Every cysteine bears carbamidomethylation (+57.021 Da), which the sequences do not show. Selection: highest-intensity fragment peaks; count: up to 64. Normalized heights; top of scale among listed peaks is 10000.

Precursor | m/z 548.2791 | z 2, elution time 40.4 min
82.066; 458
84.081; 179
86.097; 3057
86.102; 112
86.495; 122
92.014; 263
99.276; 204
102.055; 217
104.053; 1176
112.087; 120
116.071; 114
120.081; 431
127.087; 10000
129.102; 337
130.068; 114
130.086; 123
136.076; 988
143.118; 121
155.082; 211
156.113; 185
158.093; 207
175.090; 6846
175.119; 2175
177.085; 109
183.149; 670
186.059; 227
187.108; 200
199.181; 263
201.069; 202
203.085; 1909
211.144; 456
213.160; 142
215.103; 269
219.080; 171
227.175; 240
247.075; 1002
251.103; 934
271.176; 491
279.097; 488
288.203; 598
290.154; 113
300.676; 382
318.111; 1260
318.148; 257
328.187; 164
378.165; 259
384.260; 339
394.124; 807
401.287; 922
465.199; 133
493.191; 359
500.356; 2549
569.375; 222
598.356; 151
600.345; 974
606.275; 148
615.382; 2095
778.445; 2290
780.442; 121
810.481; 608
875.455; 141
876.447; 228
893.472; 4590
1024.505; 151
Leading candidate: AMDYDVLLR, probability 0.99
Molecular formula: C48H78N12O15S
Matched intensity: 68%
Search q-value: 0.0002
Neutral mass: 1094.544 Da
Residues the ladder does not order: none
Fragment annotation: L/I immonium at 86.097, M immonium at 104.053, R-NH3 immonium at 112.087, Y immonium at 136.076, y(1)-NH3 at 158.093, a(2) at 175.090, y(1) at 175.119, int(DV-CO) at 187.108, int(LL-CO) at 199.181, b(2) at 203.085, int(VL) at 213.160, int(DV) at 215.103, int(MD-CO) at 219.080, int(LL) at 227.175, int(MD) at 247.075, int(DY-CO) at 251.103, y(2)-NH3 at 271.176, int(DY) at 279.097, y(2) at 288.203, b(3) at 318.111, int(DVL) at 328.187, int(YDV) at 378.165, y(3)-NH3 at 384.260, int(DYD) at 394.124, y(3) at 401.287, int(DYDV) at 493.191, y(4) at 500.356, y(5)-NH3 at 598.356, y(5) at 615.382, y(6) at 778.445, y(7)-H2O at 875.455, y(7)-NH3 at 876.447, y(7) at 893.472, y(8) at 1024.505

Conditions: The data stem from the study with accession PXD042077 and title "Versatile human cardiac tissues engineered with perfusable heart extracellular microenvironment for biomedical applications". The sample was taken from Sus scrofa domesticus. The sample: material: decellularized heart extracellular matrix hydrogel. Enzyme: trypsin. Run on Q Exactive HF, fragmented with HCD.